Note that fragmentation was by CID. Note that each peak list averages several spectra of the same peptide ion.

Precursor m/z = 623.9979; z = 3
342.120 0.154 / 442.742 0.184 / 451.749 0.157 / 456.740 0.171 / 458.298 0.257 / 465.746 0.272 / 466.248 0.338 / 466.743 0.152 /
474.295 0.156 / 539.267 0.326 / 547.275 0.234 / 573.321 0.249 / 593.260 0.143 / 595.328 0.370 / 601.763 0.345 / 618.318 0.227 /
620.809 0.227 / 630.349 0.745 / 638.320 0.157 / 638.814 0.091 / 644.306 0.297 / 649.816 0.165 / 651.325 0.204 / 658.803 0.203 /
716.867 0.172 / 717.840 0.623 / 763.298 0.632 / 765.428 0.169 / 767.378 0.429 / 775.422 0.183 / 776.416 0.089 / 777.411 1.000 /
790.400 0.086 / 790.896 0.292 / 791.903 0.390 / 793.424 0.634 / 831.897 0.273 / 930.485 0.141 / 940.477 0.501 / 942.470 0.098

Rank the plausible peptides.
MRPPLPTHYFGN[+0.9840]AVIR
ID confidence: almost certain

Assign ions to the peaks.
458.298 y4; 573.321 y5; 630.349 y6; 777.411 y7; 940.477 y8; 539.267 y9++; 638.320 y11++; 595.328 b5; 793.424 b7; 930.485 b8; 465.746 b8++; 547.275 b9++; 620.809 b10++; 775.422 b7-H2O; 456.740 b8-H2O++; 765.428 a7; 618.318 precursor-NH3+++; 638.814 y11++ 13C; 776.416 b7-H2O 13C